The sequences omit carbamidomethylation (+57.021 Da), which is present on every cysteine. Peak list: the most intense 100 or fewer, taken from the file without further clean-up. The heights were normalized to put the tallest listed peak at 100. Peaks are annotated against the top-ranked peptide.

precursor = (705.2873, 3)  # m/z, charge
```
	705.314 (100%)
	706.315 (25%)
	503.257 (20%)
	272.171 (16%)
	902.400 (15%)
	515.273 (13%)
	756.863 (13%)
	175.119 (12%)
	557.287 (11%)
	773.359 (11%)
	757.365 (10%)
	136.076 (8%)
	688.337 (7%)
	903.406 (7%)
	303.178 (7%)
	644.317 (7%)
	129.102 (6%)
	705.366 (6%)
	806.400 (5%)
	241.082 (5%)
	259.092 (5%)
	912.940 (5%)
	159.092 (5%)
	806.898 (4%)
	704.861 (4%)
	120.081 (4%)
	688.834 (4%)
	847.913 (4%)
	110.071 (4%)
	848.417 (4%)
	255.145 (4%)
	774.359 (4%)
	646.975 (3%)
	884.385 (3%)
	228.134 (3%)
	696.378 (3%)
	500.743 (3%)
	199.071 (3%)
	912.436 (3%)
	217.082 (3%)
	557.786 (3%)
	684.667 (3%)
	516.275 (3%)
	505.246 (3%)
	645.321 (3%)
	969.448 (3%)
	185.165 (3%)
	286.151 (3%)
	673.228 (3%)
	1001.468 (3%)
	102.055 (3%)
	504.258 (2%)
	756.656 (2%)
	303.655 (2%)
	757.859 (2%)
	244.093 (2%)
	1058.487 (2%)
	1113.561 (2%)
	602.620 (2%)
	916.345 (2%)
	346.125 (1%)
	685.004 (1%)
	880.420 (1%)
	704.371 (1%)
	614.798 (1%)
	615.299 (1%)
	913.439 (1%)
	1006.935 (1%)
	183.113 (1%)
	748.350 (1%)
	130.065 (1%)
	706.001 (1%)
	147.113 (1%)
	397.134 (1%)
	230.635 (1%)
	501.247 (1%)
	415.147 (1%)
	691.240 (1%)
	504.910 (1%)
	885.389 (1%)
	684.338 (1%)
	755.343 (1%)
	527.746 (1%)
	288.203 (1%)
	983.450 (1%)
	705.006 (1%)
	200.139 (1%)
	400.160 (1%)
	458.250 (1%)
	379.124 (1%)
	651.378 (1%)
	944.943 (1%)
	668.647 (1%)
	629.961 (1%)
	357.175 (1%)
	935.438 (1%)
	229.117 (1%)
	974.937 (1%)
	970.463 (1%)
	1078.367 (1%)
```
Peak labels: 272.171 (y2), 902.400 (y7), 515.273 (y4), 175.119 (y1), 773.359 (y6), 136.076 (immonium Y), 903.406 (y7 isotope), 644.317 (y5), 159.092 (immonium W), 255.145 (y2-NH3), 774.359 (y6 isotope), 884.385 (y7-H2O), 199.071 (b2-H2O), 217.082 (b2), 516.275 (y4 isotope), 645.321 (y5 isotope), 673.228 (b6-H2O), 1001.468 (y8), 102.055 (a1), 1058.487 (y9), 346.125 (int SEE), 415.147 (b4-H2O), 691.240 (b6), 885.389 (y7-H2O isotope), 755.343 (y6-H2O), 983.450 (y8-H2O), 458.250 (y3)
Sequence: ESSEEEYDSGVEEEGWPR
Conf.: almost certain
Close rivals: none
Mods: none; Elemental formula: C88H124N22O39; Precursor error: +0.2 ppm; Intensity explained: 28%; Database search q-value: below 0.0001; Organism: Homo sapiens

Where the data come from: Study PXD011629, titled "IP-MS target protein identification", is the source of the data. enzyme=trypsin. Fragmentation | HCD.